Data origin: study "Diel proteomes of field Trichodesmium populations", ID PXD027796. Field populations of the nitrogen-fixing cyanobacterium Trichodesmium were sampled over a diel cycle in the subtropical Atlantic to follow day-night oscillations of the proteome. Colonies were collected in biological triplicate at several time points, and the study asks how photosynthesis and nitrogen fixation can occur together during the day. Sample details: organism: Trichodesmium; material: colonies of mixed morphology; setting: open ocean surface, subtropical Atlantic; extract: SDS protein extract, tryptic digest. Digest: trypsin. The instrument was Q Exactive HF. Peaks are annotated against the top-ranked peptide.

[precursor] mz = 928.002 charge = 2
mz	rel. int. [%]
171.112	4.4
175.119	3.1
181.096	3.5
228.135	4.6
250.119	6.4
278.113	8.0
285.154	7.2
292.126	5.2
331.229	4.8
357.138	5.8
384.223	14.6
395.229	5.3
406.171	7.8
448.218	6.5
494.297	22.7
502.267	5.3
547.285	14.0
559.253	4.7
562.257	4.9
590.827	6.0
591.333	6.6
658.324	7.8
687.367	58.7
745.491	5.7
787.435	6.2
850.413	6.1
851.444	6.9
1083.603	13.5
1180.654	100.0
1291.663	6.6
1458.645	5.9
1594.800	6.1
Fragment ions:
m/z 331.229: y3+ +LAK
m/z 687.367: y7+
m/z 1083.603: y11+
m/z 1180.654: y12+ +P
m/z 590.827: y12++
m/z 384.223: b4+
m/z 547.285: b5+ +Y
m/z 658.324: b6-NH3+
m/z 851.444: b8-H2O+
m/z 171.112: internal-GI
m/z 228.135: internal-IN
m/z 250.119: internal-NY-CO
m/z 278.113: internal-NY
m/z 285.154: internal-GIN
m/z 292.126: internal-YQ
m/z 357.138: internal-PGSD
m/z 395.229: internal-PPTV
m/z 406.171: internal-NYQ
m/z 448.218: internal-GINY
m/z 494.297: internal-PPTVV
m/z 591.333: y12++ isotope
Putative peptide: VGINYQPPTVVPGSDLAK
Assignment confidence: fairly high
Chemical formula: C84H135N21O26
Calculated mass: 1853.9887 Da
Intensity explained: 84%
Neutral mass: 1853.989 Da
Residues whose order the peaks leave open: V1-N4, P8-V11, P12-D15, L16-K18